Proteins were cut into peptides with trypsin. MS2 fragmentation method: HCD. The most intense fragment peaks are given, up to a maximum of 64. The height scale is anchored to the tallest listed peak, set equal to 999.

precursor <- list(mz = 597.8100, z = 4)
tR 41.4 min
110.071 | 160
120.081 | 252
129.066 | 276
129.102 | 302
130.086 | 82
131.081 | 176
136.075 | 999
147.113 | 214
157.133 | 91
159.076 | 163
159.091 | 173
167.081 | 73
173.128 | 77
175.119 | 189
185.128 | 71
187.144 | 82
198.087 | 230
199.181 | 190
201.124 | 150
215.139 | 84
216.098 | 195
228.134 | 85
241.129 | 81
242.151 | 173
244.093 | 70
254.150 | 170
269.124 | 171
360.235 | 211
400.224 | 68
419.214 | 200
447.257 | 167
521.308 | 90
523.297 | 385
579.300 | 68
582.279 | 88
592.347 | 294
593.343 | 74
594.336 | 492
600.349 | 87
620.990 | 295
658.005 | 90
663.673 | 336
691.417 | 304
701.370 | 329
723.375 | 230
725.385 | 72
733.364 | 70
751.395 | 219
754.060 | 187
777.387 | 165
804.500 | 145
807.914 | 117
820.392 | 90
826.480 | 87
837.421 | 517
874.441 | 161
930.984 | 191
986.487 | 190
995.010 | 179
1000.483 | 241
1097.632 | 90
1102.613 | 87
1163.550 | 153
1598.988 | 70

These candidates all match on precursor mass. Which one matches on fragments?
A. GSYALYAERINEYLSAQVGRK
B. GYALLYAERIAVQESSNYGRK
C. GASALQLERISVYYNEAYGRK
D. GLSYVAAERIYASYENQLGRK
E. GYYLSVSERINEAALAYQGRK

Answer: C
For the b and y ions, the match counts are 2 for A, 4 for B, 19 for C, 3 for D and 4 for E.

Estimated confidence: 0.99
Explained peaks: b2 = 129.066; y1-H2O = 129.102; y1-NH3 = 130.086; int. AS-CO = 131.081; imm(Y) = 136.075; y1 = 147.113; int. AL-CO = 157.133; int. AS = 159.076; int. IS-CO = 173.128; int. AL = 185.128; b3-H2O = 198.087; int. IS = 201.124; b3 = 216.098; int. LQ = 242.151; int. NE = 244.093; b4-H2O = 269.124; y3 = 360.235; y7^2 = 419.214; y4 = 523.297; y9^2 = 582.279; y5 = 594.336; y15^3 = 620.990; y16^3 = 663.673; y17^3 = 701.370; y6 = 723.375; y19^3 = 754.060; y7-NH3 = 820.392; y7 = 837.421; y14^2 = 874.441; y15^2 = 930.984; y16^2 = 995.010; y8 = 1000.483; y9 = 1163.550